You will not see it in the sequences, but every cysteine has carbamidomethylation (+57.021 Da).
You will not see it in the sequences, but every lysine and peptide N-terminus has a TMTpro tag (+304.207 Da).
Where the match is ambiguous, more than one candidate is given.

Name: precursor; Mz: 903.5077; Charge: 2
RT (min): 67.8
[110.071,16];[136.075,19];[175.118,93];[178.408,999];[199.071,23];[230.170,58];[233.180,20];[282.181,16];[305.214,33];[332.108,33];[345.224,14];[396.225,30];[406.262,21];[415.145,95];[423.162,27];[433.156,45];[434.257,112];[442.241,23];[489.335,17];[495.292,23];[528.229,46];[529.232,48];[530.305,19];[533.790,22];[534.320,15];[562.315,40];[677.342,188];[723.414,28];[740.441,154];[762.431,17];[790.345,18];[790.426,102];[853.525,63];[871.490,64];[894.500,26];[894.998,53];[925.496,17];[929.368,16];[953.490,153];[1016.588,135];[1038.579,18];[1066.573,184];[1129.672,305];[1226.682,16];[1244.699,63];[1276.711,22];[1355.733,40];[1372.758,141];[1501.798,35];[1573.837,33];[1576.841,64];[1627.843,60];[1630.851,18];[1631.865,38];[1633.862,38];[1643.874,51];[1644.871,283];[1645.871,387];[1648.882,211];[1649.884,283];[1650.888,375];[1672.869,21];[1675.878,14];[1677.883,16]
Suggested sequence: EQDIYLPIANVAR [confident]
Mods: only the fixed ones | Calculated monoisotopic mass: 1805.0008 Da | Precursor mass error: +0.0 ppm | Intensity explained: 39% | From protein: Nuclear transcription factor Y subunit beta (NFYB, P25208) | Position in protein: 54-66 | Species: Homo sapiens
Ions assigned: 136.075 imm Y; 175.118 y1; 282.181 internal PIA; 305.214 intact tag; 345.224 y3; 396.225 internal PIAN; 406.262 a1; 434.257 b1; 442.241 y4-NH3; 495.292 internal PIANV; 530.305 y5; 534.320 a2; 562.315 b2; 677.342 b3; 723.414 y7-NH3; 740.441 y7; 762.431 a4; 790.426 b4; 853.525 y8; 894.500 precursor-H2O++; 894.998 precursor-NH3++; 925.496 a5; 953.490 b5; 1016.588 y9; 1038.579 a6; 1066.573 b6; 1129.672 y10; 1226.682 y11-H2O; 1244.699 y11; 1276.711 b8; 1355.733 y12-NH3; 1372.758 y12

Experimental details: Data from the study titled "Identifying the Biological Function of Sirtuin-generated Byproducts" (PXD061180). The sample is from Homo sapiens. Enzyme used for proteolysis: trypsin. The instrument in this experiment was Orbitrap Fusion Lumos; ions were fragmented by HCD.